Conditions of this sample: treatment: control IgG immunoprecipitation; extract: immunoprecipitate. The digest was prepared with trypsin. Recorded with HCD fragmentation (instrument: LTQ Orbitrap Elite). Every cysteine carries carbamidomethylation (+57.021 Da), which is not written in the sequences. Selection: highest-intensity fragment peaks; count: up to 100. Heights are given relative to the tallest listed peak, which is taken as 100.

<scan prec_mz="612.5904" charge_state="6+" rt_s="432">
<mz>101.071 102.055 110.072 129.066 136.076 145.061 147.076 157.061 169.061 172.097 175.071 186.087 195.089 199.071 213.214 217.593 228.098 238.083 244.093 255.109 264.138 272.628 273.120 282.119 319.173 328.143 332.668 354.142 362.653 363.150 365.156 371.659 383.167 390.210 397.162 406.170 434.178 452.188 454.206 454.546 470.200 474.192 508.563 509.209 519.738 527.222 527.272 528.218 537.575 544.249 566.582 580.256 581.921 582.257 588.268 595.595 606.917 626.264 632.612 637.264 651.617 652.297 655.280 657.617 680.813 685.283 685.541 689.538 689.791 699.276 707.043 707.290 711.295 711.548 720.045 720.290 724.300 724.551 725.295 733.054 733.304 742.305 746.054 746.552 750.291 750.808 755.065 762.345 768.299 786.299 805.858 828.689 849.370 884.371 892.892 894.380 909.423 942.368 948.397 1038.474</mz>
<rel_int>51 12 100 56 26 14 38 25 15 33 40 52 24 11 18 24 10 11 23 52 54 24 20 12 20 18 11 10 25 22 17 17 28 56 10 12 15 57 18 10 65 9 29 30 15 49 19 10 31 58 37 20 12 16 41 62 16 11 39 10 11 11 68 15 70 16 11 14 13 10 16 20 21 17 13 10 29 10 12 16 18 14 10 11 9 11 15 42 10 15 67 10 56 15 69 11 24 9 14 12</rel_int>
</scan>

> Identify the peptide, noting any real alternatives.
  HGSTSGQSSSSGQHDSSSGQSSSYGQHESASHHASGR: confident, 99%

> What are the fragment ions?
* 319.173 = y3
* 390.210 = y4
* 527.272 = y5
* 264.138 = y5 2+
* 332.668 = y6 2+
* 909.423 = y9
* 1038.474 = y10
* 519.738 = y10 2+
* 588.268 = y11 2+
* 652.297 = y12 2+
* 680.813 = y13 2+
* 454.206 = y13 3+
* 762.345 = y14 2+
* 508.563 = y14 3+
* 805.858 = y15 2+
* 537.575 = y15 3+
* 849.370 = y16 2+
* 566.582 = y16 3+
* 892.892 = y17 2+
* 595.595 = y17 3+
* 195.089 = b2
* 282.119 = b3
* 383.167 = b4
* 470.200 = b5
* 527.222 = b6
* 655.280 = b7
* 328.143 = b7 2+
* 742.305 = b8
* 371.659 = b8 2+
* 884.371 = y17-NH3 2+
* 948.397 = y18-NH3 2+
* 365.156 = b4-H2O
* 452.188 = b5-H2O
* 509.209 = b6-H2O
* 255.109 = b6-H2O 2+
* 637.264 = b7-H2O
* 724.300 = b8-H2O
* 725.295 = b8-NH3
* 362.653 = b8-H2O 2+
* 363.150 = b8-NH3 2+
* 406.170 = b9-H2O 2+
* 145.061 = internal GS
* 147.076 = internal SS-CO
* 157.061 = internal SS-H2O
* 175.071 = internal SS
* 186.087 = internal GQ
* 273.120 = internal SGQ
* 354.142 = internal HES
* 101.071 = imm(Q)
* 102.055 = imm(E)
* 110.072 = imm(H)
* 136.076 = imm(Y)

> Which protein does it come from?
Hornerin (HRNR, Q86YZ3), residues 844 to 880.

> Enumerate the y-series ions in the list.
y3, y4, y5, y6, y9, y10, y11, y12, y13, y14, y15, y16 and y17.

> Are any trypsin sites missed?
No site was missed.

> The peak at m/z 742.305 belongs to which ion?
The peak at m/z 742.305 is the ion b8, which here means the first 8 residues (HGSTSGQS), charge 1+.